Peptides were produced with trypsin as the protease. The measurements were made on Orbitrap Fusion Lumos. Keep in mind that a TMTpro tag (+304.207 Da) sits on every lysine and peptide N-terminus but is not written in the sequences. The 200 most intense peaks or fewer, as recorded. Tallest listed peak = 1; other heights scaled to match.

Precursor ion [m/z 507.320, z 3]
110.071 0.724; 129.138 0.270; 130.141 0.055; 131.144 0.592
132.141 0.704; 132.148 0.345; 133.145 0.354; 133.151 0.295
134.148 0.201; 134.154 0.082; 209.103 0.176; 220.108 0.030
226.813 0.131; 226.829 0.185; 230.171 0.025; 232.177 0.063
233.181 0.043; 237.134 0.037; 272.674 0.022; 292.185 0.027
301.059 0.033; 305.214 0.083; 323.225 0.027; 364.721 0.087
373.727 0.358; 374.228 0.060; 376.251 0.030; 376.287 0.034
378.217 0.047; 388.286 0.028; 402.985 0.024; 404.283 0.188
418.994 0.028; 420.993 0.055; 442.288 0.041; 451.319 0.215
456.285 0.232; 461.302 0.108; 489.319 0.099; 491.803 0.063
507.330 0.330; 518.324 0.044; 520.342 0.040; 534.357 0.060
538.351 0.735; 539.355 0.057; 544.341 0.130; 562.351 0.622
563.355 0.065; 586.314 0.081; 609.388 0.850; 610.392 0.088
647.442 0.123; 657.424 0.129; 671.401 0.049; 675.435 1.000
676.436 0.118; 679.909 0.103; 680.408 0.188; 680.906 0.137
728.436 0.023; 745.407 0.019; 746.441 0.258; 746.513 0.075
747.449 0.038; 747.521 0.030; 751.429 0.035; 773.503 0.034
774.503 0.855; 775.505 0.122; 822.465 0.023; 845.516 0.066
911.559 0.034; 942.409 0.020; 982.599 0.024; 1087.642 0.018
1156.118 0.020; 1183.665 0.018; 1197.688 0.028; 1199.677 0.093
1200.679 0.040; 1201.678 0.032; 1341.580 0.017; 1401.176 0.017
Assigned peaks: 451.319 y1, 538.351 y2, 609.388 y3, 746.441 y4, 373.727 y4^2, 845.516 y5, 404.283 b1, 461.302 b2, 562.351 b3, 675.435 b4, 774.503 b5, 911.559 b6, 456.285 b6^2, 982.599 b7, 491.803 b7^2, 520.342 y2-18, 728.436 y4-18, 364.721 y4-18^2, 544.341 b3-18, 657.424 b4-18, 376.287 a1, 534.357 a3, 647.442 a4, 746.513 a5, 209.103 int(HA), 237.134 int(VH), 110.071 immonium H, 305.214 tag ion, 129.138 tag reporter, 130.141 tag reporter, 131.144 tag reporter, 132.141 tag reporter, 132.148 tag reporter, 133.145 tag reporter, 133.151 tag reporter, 134.148 tag reporter, 134.154 tag reporter, 374.228 y4^2 13C, 539.355 y2 13C, 563.355 b3 13C, 610.392 y3 13C, 676.436 b4 13C, 747.449 y4 13C, 747.521 a5 13C, 775.505 b5 13C
Possible peptides:
  VGTLVHASK (firm)
PTMs: only the fixed ones
Chemical formula: C56[13C]14H120N14[15N]4O18
Explained intensity: 83%
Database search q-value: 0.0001
Observed mass: 1518.938 Da
Stretches of unproven order: none